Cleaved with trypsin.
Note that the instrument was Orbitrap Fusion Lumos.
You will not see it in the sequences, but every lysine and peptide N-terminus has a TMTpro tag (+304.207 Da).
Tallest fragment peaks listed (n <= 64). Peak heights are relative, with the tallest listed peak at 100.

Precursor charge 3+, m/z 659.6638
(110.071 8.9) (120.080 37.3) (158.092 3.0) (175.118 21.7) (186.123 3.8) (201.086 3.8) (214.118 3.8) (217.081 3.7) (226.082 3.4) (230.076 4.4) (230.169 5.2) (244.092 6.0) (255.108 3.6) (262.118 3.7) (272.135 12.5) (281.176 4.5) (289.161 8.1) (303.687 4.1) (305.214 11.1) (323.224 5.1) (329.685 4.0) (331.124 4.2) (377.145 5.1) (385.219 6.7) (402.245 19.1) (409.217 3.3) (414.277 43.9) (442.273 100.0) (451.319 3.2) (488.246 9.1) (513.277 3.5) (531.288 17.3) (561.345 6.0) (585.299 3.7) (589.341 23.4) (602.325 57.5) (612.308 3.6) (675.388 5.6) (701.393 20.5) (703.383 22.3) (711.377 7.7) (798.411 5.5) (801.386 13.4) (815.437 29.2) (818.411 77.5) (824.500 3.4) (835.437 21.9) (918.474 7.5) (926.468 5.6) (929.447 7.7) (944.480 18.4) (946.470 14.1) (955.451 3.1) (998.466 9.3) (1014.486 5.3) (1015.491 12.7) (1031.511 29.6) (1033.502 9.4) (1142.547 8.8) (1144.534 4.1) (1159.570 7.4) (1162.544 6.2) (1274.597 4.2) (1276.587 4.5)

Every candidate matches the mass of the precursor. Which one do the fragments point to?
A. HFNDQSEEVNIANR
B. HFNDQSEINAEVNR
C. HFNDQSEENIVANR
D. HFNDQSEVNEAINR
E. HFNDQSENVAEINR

Answer: E

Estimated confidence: 0.99
Assigned peaks: {"442.273": "b_1", "818.411": "b_4", "602.325": "y_5", "414.277": "a_1", "120.080": "immonium F", "1031.511": "y_9", "815.437": "y_7", "589.341": "b_2", "703.383": "b_3", "175.118": "y_1", "701.393": "y_6", "402.245": "y_3", "944.480": "y_8", "531.288": "y_4", "946.470": "b_5", "801.386": "b_4-17", "1015.491": "b_6-18", "272.135": "y_2-17", "305.214": "intact tag", "1033.502": "b_6", "110.071": "immonium H", "1142.547": "y_10-17", "289.161": "y_2", "929.447": "b_5-17", "918.474": "a_5", "1159.570": "y_10", "385.219": "y_3-17", "1162.544": "b_7", "244.092": "int(DQ)", "561.345": "a_2", "675.388": "a_3", "926.468": "y_8-18", "798.411": "y_7-17", "1014.486": "y_9-17", "377.145": "int(FND)", "1276.587": "b_8", "230.076": "int(ND)", "1274.597": "y_11", "331.124": "int(DQS)", "1144.534": "b_7-18", "214.118": "int(NV)", "201.086": "int(AE)", "186.123": "int(NV-28)", "262.118": "int(FN)", "217.081": "int(SE)", "585.299": "y_5-17", "513.277": "y_4-18", "158.092": "y_1-17"}